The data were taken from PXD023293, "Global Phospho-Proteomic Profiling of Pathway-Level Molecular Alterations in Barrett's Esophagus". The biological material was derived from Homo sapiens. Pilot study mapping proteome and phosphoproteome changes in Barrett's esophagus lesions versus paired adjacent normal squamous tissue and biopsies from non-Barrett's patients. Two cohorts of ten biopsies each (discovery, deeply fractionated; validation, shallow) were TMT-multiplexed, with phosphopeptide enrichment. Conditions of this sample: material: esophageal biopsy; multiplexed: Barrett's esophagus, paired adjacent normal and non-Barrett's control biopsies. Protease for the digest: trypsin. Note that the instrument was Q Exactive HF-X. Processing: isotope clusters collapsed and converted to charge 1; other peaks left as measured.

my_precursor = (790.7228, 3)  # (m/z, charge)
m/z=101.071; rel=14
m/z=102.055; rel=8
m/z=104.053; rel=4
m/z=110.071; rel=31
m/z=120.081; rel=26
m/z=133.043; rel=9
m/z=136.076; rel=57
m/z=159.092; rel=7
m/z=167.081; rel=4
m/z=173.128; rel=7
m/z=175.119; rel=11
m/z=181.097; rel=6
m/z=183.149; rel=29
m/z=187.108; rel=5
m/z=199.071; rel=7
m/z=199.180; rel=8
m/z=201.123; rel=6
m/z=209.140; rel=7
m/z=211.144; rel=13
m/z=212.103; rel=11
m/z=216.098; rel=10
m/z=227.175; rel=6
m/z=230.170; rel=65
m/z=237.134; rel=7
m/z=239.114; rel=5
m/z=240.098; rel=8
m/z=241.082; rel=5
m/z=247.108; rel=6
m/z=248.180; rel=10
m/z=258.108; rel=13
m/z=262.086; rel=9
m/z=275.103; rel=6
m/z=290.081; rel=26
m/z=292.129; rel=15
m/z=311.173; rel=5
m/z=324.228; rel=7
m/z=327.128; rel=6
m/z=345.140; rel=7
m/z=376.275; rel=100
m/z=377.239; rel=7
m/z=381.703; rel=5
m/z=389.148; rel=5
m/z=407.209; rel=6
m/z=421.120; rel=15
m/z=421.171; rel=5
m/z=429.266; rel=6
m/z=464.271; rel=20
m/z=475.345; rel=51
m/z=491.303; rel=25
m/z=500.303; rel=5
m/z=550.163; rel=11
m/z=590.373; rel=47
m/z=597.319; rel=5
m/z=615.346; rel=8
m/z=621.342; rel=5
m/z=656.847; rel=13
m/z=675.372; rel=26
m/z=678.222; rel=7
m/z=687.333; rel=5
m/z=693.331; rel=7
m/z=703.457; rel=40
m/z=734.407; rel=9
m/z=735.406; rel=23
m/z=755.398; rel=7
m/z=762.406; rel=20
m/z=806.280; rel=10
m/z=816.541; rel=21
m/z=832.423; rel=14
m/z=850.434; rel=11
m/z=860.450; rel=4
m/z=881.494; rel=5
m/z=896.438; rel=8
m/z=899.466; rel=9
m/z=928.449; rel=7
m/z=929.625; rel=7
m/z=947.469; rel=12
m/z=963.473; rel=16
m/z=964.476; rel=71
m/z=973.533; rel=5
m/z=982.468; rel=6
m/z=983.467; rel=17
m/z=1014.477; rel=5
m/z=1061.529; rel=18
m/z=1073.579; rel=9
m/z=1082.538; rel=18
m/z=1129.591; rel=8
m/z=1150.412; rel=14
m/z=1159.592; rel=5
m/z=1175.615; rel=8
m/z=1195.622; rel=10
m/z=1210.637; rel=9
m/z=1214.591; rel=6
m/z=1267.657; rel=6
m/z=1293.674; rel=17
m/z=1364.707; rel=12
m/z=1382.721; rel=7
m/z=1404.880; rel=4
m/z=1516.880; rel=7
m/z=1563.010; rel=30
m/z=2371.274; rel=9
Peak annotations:
101.071	imm. Q
102.055	imm. E
104.053	imm. M
133.043	a1
136.076	imm. Y
230.170	cleaved tag
262.086	a2
290.081	b2
327.128	internal-SQE-H2O
345.140	internal-SQE
376.275	y1
389.148	internal-MEQ
421.120	b3
421.171	internal-QEY
475.345	y2
550.163	b4
590.373	y3
678.222	b5
703.457	y4
806.280	b6
816.541	y5
929.625	y6
1150.412	b9
Interpretation: C[+57.0215]EMEQQSQEYQILLDVK[+229.1629] (99%)
Chemical formula: C98[13C]4H165N24[15N]O35S2
Explained intensity: 39%
Bonds covered: 12 of 16
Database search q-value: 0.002
Protein: Keratin, type I cytoskeletal 16 (KRT16, P08779)
Measured neutral mass: 2369.147 Da
Order not shown by the fragments: C1-E2, S7-E9, Y10-Q11